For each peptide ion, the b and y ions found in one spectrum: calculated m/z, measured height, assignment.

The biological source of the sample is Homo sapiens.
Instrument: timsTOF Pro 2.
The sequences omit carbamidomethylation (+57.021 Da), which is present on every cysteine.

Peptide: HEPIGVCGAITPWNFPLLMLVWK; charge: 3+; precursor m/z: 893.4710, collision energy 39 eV
267.109	21	b2+
333.192	13	y2+
397.187	25	b7++
425.697	17	b8++
432.261	13	y3+
461.216	35	b9++
477.246	9	b4+
500.307	11	y8++
517.758	20	b10++
534.267	8	b5+
545.345	5	y4+
568.282	100	b11++
573.841	15	y9++
633.336	12	b6+
676.385	15	y5+
709.848	16	b13++
766.869	18	b14++
772.428	47	y12++
789.469	9	y6+
793.366	13	b7+
822.952	13	y13++
840.404	31	b15++
850.388	19	b8+
902.553	14	y7+
921.425	27	b9+
945.472	13	b17++
999.606	32	y8+
1002.014	17	b18++
1034.509	23	b10+
1124.076	32	b20++
1135.556	31	b11+
1146.674	6	y9+
1206.652	12	y21++
1232.609	18	b12+
1260.717	8	y10+
1418.688	2	b13+
1446.797	4	y11+
1532.731	5	b14+
1543.849	15	y12+
1644.897	8	y13+

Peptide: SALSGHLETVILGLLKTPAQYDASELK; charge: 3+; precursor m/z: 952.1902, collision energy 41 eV
359.193	38	b4+
476.271	26	y4+
547.309	41	y5+
553.273	38	b6+
554.803	25	b11++
639.856	57	b13++
666.357	38	b7+
675.849	55	y12++
696.398	19	b14++
825.399	40	y7+
867.512	100	b17++
896.447	41	b9+
916.038	9	b18++
930.527	19	y17++
951.557	13	b19++
953.457	45	y8+
995.516	26	b10+
1108.600	24	b11+
1121.547	60	y10+
1151.649	63	y21++
1221.684	25	b12+
1222.595	28	y11+
1350.690	24	y12+
1391.789	6	b14+
1463.774	26	y13+
1504.873	11	b15+

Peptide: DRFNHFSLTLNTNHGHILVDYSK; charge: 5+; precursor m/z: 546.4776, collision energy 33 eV
234.145	9	y2+
272.135	12	b2+
335.656	35	b5++
397.208	36	y3+
409.191	7	b6++
419.204	6	b3+
452.707	100	b7++
487.769	7	y8++
509.249	12	b8++
512.235	55	y4+
516.280	7	y9++
533.247	31	b4+
559.773	35	b9++
584.809	29	y10++
611.304	65	y5+
616.315	12	b10++
641.831	32	y11++
670.306	90	b5+
673.336	6	b11++
692.354	7	y12++
723.860	24	b12++
724.388	36	y6+
749.376	9	y13++
780.881	15	b13++
805.918	4	y14++
817.374	18	b6+
837.472	26	y7+
849.411	4	b14++
856.442	7	y15++
877.922	8	b15++
904.406	14	b7+
912.984	11	y16++
946.451	10	b16++
956.500	5	y17++
974.531	10	y8+
1002.993	7	b17++
1017.490	15	b8+
1031.552	9	y9+
1098.563	5	y19++
1109.069	6	b19++
1118.538	1	b9+
1166.583	6	b20++
1168.611	6	y10+
1231.622	6	b10+
1282.654	3	y11+
1345.665	3	b11+
1446.712	7	b12+
1560.755	2	b13+